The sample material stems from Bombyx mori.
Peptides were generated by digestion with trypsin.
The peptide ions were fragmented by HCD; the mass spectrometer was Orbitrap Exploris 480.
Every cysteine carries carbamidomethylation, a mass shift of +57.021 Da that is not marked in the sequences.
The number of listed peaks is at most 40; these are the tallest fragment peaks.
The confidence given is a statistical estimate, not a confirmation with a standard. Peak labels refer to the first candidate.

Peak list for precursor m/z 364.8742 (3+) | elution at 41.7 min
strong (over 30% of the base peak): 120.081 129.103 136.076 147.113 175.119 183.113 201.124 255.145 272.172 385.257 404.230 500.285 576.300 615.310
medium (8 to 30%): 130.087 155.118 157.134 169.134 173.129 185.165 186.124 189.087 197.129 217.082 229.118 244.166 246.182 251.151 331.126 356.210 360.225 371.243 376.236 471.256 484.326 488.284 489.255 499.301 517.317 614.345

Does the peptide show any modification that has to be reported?
No, none to report.

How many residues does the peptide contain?
Peptide length = 10 residues.

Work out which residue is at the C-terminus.
That is lysine (K).

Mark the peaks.
mz,ion
500.285,b5-NH3
129.103,y1-H2O
576.300,y5
147.113,y1
404.230,b4
120.081,imm F
130.087,y1-NH3
331.126,int(SEN)
360.225,y3
376.236,a4
499.301,b5-H2O
246.182,y2
471.256,y4-H2O
517.317,b5

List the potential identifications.
1. KFGALSENVK: 99%